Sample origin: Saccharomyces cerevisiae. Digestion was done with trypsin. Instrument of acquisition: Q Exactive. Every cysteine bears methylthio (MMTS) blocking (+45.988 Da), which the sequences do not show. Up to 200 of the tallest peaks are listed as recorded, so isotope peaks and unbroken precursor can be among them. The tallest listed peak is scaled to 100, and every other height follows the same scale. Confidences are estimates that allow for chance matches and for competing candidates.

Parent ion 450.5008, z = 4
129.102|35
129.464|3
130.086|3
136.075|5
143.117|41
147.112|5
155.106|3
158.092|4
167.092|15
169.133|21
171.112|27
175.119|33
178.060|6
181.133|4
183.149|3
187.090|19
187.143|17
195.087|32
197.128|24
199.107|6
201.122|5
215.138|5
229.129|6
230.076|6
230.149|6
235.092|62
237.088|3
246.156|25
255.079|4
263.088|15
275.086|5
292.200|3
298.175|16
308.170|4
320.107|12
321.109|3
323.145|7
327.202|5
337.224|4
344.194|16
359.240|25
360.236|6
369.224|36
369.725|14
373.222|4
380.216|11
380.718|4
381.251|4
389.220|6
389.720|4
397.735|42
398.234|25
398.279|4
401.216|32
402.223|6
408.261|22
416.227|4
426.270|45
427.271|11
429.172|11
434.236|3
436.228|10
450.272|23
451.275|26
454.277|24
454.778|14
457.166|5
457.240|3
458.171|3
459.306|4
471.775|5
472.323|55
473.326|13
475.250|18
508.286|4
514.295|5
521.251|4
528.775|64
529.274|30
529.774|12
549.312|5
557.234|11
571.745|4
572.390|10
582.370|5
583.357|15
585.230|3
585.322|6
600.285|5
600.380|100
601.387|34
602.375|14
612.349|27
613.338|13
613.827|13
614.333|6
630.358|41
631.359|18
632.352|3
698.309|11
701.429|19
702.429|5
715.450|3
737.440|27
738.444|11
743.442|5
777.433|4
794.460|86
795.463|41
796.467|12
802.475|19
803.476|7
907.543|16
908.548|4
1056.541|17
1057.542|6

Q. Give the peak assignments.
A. y1 at 175.119, y2 at 246.156, y3 at 359.240, y4 at 472.323, y5 at 600.380, y6 at 737.440, y6^2 at 369.224, y7 at 794.460, y7^2 at 397.735, y8 at 907.543, y8^2 at 454.277, y9 at 1056.541, y9^2 at 528.775, y10^2 at 585.322, y11^2 at 613.827, b2 at 230.149, b3 at 327.202, b4 at 426.270, b6 at 630.358, b7 at 743.442, y1-NH3 at 158.092, y2-NH3 at 229.129, y5-NH3 at 583.357, y7-NH3^2 at 389.220, b4-H2O at 408.261, b6-H2O at 612.349, b6-NH3 at 613.338, a4 at 398.279, a7 at 715.450, internal-GI-CO at 143.117, internal-GH-CO at 167.092, internal-PV-CO at 169.133, internal-GI at 171.112, internal-GH at 195.087, internal-PV at 197.128, internal-TP at 199.107, internal-IC-CO at 235.092, internal-IC at 263.088, internal-TPV at 298.175, internal-LGH at 308.170, internal-GIC at 320.107, internal-GHQ at 323.145, internal-PVF at 344.194, internal-PVFG at 401.216, internal-LGHQ at 436.228, internal-CLGH at 457.166, internal-GIC 13C at 321.109, y6^2 13C at 369.725, y7-NH3^2 13C at 389.720, y7^2 13C at 398.234, internal-PVFG 13C at 402.223, b4 13C at 427.271, y8^2 13C at 454.778, y4 13C at 473.326, y9^2 13C at 529.274, y9^2 13C2 at 529.774, y5 13C at 601.387, y11^2 13C at 614.333, b6 13C at 631.359, y6 13C at 738.444, y7 13C at 795.463, y7 13C2 at 796.467, y8 13C at 908.548, y9 13C at 1057.542

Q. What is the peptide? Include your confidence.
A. KTPVFGICLGHQLIAR, probability 0.99